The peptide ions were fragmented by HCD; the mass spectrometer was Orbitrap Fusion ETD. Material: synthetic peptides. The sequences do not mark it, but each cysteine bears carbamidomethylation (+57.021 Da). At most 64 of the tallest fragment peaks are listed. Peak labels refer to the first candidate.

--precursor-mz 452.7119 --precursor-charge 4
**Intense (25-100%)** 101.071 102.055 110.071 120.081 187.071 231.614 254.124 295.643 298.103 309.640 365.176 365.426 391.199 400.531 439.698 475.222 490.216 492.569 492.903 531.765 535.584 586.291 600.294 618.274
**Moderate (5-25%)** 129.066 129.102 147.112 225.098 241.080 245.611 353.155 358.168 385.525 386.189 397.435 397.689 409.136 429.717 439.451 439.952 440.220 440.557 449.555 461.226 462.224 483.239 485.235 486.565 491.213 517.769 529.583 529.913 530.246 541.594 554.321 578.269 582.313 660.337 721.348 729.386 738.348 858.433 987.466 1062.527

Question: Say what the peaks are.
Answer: {"101.071": "imm. Q", "102.055": "imm. E", "110.071": "imm. H", "120.081": "imm. F", "187.071": "y2-17", "225.098": "b2", "245.611": "b4^2", "309.640": "b5^2", "353.155": "b3", "358.168": "b6^2", "365.176": "y9^3", "397.689": "b7-18^2", "400.531": "b10^3", "449.555": "b11^3", "462.224": "a4", "475.222": "b8^2", "490.216": "b4", "491.213": "b4 iso1", "492.569": "b12^3", "492.903": "b12^3 iso1", "531.765": "b9^2", "535.584": "b13^3", "578.269": "b14^3", "582.313": "int. PPHLH", "600.294": "b10^2", "618.274": "b5", "729.386": "int. PPHLHF", "738.348": "b12^2", "1062.527": "b9"}

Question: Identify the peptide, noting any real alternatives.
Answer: HSQHQPPHLHFEEQG [0.99]

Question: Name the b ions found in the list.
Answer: b2, b3, b4, b5, b6, b8, b9, b10, b11, b12, b13 and b14.

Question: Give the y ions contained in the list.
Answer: y9.